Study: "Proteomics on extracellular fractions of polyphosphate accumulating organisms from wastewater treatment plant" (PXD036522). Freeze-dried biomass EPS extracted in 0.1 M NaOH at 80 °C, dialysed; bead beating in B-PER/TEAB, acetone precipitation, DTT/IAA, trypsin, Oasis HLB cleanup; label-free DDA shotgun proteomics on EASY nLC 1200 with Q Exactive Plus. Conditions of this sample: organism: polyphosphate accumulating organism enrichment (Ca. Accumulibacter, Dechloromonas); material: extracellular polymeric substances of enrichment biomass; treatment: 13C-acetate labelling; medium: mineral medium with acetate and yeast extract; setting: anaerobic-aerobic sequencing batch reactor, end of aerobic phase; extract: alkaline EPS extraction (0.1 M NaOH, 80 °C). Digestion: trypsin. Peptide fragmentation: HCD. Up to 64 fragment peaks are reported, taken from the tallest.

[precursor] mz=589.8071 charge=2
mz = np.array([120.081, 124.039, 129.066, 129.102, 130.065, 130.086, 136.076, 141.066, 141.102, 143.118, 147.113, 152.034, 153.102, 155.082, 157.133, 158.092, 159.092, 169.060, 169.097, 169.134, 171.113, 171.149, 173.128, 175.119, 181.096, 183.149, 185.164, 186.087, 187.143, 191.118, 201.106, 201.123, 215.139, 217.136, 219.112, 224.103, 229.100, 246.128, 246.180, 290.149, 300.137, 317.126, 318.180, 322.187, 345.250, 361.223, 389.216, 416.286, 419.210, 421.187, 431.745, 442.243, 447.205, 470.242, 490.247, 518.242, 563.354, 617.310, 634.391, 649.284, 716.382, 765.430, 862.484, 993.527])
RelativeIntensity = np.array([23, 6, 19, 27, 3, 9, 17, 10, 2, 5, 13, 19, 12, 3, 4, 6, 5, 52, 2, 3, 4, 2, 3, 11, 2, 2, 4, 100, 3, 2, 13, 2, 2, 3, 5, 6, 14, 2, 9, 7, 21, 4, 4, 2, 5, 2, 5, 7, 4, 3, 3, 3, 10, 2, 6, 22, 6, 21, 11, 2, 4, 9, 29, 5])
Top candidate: GQMPMAFAVVK, probability 99%
Modified residues: none; Calculated monoisotopic mass: 1177.5988 Da; Precursor mass error: +0.7 ppm; Share of listed intensity explained: 72%; Bonds covered: 9 of 10; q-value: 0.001; Residues whose order the peaks leave open: G1-Q2
Marked peaks: 120.08 = immonium F | 129.10 = y1-H2O | 130.09 = y1-NH3 | 143.12 = internal AV-CO | 147.11 = y1 | 158.09 = a2 | 169.06 = b2-NH3 | 171.11 = internal AV | 186.09 = b2 | 191.12 = internal AF-CO | 201.11 = internal MP-CO | 219.11 = internal AF | 229.10 = internal MP | 246.18 = y2 | 290.15 = internal AFA | 300.14 = internal PMA | 317.13 = b3 | 318.18 = internal FAV | 345.25 = y3 | 389.22 = internal AFAV | 416.29 = y4 | 421.19 = internal MAFA | 431.75 = y8++ | 447.21 = internal PMAF | 518.24 = internal PMAFA | 563.35 = y5 | 617.31 = internal PMAFAV | 634.39 = y6 | 765.43 = y7 | 862.48 = y8 | 993.53 = y9